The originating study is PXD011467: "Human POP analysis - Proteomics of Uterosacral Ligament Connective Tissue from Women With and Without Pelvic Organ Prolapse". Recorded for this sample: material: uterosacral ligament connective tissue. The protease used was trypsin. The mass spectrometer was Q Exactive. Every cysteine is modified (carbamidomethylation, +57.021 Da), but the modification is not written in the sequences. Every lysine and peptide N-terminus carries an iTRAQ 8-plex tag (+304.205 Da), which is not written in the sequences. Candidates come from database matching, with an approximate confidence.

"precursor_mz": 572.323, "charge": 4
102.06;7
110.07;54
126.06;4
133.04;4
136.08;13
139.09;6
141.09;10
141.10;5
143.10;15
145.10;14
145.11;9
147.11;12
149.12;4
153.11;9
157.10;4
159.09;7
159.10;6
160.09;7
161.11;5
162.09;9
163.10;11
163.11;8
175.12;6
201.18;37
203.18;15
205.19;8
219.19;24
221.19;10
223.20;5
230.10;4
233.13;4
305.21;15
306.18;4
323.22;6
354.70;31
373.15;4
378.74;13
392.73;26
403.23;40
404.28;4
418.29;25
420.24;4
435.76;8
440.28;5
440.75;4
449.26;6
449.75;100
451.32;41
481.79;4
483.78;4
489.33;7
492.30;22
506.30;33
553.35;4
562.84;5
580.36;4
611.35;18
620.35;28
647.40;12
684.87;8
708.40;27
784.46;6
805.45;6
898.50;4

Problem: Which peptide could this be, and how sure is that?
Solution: IATGHNIIDELPPCK
Conf.: 99%

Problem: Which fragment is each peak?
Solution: [(451.32, "y1"), (611.35, "y2"), (306.18, "y2^2+"), (708.40, "y3"), (354.70, "y3^2+"), (805.45, "y4"), (403.23, "y4^2+"), (418.29, "b1"), (489.33, "b2"), (647.40, "b4"), (784.46, "b5"), (392.73, "b5^2+"), (898.50, "b6"), (449.75, "b6^2+"), (506.30, "b7^2+"), (562.84, "b8^2+"), (620.35, "b9^2+"), (684.87, "b10^2+"), (440.75, "b6-18^2+"), (102.06, "E immonium"), (110.07, "H immonium"), (133.04, "C(cam) immonium"), (305.21, "intact tag")]

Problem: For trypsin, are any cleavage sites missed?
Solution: None.

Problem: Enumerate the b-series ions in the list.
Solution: b1, b2, b4, b5, b6, b7, b8, b9 and b10.

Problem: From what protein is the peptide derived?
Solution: Synaptophysin-like protein 1 (SYPL1, Q16563), residues 180 to 194.